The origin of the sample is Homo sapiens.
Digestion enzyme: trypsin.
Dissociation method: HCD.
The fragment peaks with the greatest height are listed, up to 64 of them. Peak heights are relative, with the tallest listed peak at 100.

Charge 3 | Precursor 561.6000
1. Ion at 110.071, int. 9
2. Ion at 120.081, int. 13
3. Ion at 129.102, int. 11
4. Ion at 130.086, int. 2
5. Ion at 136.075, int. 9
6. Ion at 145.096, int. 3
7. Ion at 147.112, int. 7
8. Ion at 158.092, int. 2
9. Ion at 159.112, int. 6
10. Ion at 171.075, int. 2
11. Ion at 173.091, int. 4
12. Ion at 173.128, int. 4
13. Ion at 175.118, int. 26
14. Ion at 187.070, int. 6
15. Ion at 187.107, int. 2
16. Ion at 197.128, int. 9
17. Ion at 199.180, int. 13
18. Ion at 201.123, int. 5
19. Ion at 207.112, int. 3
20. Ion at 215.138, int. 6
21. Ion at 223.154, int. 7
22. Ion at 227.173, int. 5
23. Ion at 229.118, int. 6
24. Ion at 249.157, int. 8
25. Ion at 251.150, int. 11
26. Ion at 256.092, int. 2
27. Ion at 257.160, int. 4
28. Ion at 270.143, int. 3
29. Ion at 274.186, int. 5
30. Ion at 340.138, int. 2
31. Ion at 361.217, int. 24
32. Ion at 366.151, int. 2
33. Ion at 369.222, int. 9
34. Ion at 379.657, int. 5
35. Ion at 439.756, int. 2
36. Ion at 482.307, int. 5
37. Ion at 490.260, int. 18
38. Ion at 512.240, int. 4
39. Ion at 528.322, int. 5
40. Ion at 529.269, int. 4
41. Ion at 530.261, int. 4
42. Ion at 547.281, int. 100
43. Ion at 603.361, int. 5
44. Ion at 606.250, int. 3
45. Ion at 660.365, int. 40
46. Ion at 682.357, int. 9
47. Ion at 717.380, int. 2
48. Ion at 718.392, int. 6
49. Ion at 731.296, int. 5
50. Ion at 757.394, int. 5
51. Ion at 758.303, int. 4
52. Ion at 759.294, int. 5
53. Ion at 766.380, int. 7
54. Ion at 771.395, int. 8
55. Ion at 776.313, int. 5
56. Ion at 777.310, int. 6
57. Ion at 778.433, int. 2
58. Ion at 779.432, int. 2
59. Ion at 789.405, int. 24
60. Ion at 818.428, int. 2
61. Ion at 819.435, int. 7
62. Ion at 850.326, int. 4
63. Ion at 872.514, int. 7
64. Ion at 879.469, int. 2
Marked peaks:
- F immonium, 120.081
- y(1)-NH3, 158.092
- internal SV-CO, 159.112
- y(1), 175.118
- internal GE, 187.070
- internal SV, 187.107
- internal VE-CO, 201.123
- a(2), 207.112
- internal VE, 229.118
- y(2)-NH3, 257.160
- y(2), 274.186
- y(3), 361.217
- y(4), 490.260
- y(5)-H2O, 529.269
- y(5), 547.281
- b(5), 606.250
- y(6), 660.365
- y(7)-H2O, 771.395
- b(7)-H2O, 776.313
- b(7)-H2O 13C, 777.310
- y(7), 789.405
Candidate sequences:
#1 FSNQETSVEIGESVR isolated at M+1 [0.65]
#2 FSN[Deamidated]QETSVEIGESVR [0.15]
#3 FSNQ[Deamidated]ETSVEIGESVR [0.10]
Species: Homo sapiens | Neutral mass: 1681.778 Da (M+1 peak)